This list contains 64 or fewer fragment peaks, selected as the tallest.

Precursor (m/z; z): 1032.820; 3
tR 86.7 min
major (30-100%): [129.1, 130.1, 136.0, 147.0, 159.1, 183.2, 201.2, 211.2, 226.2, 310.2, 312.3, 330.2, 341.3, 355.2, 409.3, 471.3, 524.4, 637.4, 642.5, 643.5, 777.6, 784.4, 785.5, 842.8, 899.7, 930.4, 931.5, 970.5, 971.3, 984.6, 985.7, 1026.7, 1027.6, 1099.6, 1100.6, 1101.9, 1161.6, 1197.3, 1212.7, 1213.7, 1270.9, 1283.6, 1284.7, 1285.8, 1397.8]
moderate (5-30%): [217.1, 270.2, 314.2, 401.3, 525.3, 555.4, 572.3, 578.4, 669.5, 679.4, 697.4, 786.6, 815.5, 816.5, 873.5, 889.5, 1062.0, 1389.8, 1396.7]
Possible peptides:
- GDGLKTENDPQEAESELALDAEFLDVYK, probability 99%
Calculated monoisotopic mass: 3095.4459 Da; Matched intensity: 46%; Protein: Rab-like protein 6 (Rabl6, Q5U3K5); Taxon: Mus musculus; Neutral mass: 3095.438 Da; Residues whose order the peaks leave open: G1-K5, E7-N8, A13-E16, A21-E22
Fragment assignments: 136.0 imm(Y) | 147.0 y1 | 310.2 y2 | 409.3 y3 | 471.3 b5 | 524.4 y4 | 555.4 b6-17 | 572.3 b6 | 578.4 b11^2 | 637.4 y5 | 669.5 b13-18^2 | 784.4 y6 | 815.5 b8 | 930.4 b9 | 931.5 b9 M+1 | 984.6 y8 | 1027.6 b10 | 1099.6 y9 | 1100.6 y9 M+1 | 1212.7 y10 | 1213.7 y10 M+1 | 1283.6 y11 | 1284.7 b12 | 1285.8 b12 M+1 | 1396.7 y12

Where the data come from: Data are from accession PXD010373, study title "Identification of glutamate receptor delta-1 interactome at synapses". Derived from Mus musculus. The study maps proteins that bind the glutamate receptor delta-1 (GluD1) at developing synapses, to explain how it organises inhibitory synapses. GluD1 was immunoprecipitated from synaptic membrane fractions of postnatal day 15 mouse brains in three independent replicates, each compared with a control pull-down using total rabbit IgG. Sample conditions: strain: Swiss; material: brain synaptic membrane fraction; time: postnatal day 15; extract: immunoprecipitation, on-bead tryptic digest. Proteins were subjected to digestion with trypsin. Data were collected with HCD fragmentation on Orbitrap Fusion Lumos. MS2 resolution: low (0.5 m/z tolerance).